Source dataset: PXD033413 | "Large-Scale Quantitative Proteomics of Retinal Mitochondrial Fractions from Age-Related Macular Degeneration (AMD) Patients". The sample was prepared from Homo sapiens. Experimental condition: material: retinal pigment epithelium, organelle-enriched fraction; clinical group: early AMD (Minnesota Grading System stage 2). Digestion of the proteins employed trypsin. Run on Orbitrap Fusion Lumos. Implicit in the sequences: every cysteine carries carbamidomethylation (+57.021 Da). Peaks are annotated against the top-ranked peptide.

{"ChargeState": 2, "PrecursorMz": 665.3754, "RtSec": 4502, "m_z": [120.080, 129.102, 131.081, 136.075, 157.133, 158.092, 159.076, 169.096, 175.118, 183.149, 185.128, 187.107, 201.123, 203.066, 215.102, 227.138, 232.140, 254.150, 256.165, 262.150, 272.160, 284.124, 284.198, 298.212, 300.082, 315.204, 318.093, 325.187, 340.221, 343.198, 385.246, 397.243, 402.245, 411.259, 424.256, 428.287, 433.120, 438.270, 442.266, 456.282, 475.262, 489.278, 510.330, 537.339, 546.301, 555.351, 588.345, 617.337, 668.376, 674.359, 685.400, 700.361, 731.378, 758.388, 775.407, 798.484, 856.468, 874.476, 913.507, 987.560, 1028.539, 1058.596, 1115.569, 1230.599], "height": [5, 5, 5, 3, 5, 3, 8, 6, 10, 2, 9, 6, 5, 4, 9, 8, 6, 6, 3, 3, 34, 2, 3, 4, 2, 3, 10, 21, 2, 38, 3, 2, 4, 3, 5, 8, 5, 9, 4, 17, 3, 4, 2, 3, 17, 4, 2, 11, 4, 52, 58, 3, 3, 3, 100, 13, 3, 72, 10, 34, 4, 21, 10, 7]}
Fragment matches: 175.118: y1 | 232.140: y2 | 402.245: y4 | 489.278: y5 | 546.301: y6 | 617.337: y7 | 674.359: y8 | 775.407: y9 | 874.476: y10 | 987.560: y11 | 1058.596: y12 | 159.076: b2 | 272.160: b3 | 343.198: b4 | 456.282: b5 | 555.351: b6 | 158.092: y1-NH3 | 856.468: y10-H2O | 254.150: b3-H2O | 325.187: b4-H2O | 438.270: b5-H2O | 537.339: b6-H2O | 131.081: a2 | 315.204: a4 | 428.287: a5 | 157.133: internal AL-CO | 185.128: internal AL | 201.123: internal VT | 256.165: internal ALA | 284.198: internal ALV | 298.212: internal LAL | 385.246: internal ALVT
Suggested sequence: SALALVTGAGSGIGR
Certainty: 99%
Mods: none; Molecular formula: C56H100N18O19; Calculated mass: 1328.7412 Da; Mass error: -3.7 ppm; Matched intensity: 71%; Backbone bonds with an ion: 12 of 14; From protein: (3R)-3-hydroxyacyl-CoA dehydrogenase (HSD17B8, Q92506); Position in protein: 11-25; Neutral mass: 1328.736 Da